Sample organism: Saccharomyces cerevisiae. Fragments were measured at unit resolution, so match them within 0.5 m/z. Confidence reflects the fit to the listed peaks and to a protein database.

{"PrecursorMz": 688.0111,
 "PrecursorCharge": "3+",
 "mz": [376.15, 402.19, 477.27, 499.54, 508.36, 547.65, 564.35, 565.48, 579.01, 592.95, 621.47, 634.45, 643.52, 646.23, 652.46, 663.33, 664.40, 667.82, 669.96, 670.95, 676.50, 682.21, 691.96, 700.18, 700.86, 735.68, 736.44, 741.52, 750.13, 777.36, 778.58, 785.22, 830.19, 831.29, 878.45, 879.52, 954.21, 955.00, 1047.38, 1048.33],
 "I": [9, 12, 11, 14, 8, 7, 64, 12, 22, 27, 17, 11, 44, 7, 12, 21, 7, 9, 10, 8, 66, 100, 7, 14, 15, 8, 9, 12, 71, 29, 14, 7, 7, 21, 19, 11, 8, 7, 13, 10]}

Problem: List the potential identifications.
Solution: [TMT6plex]-GDWNGAGC[Carbamidomethyl]HTNVSTK[TMT6plex] (prob. 0.99)

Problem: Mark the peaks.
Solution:
m/z 682.21: precursor-H2O+++
m/z 750.13: b12++
m/z 564.35: y3+
m/z 643.52: b10++
m/z 777.36: y5+
m/z 592.95: b9++ or y14+++
m/z 663.33: y4+
m/z 831.29: y13++
m/z 878.45: y6+
m/z 700.18: b11++
m/z 1047.38: b8+
m/z 565.48: y3+ isotope
m/z 402.19: b2+
m/z 652.46: y10++
m/z 879.52: y6+ isotope
m/z 477.27: y2+
m/z 634.45: b10-H2O++
m/z 1048.33: b8+ isotope
m/z 376.15: y1+
m/z 508.36: y7++
m/z 664.40: y4+ isotope

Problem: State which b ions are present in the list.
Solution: b2, b8, b10, b11 and b12.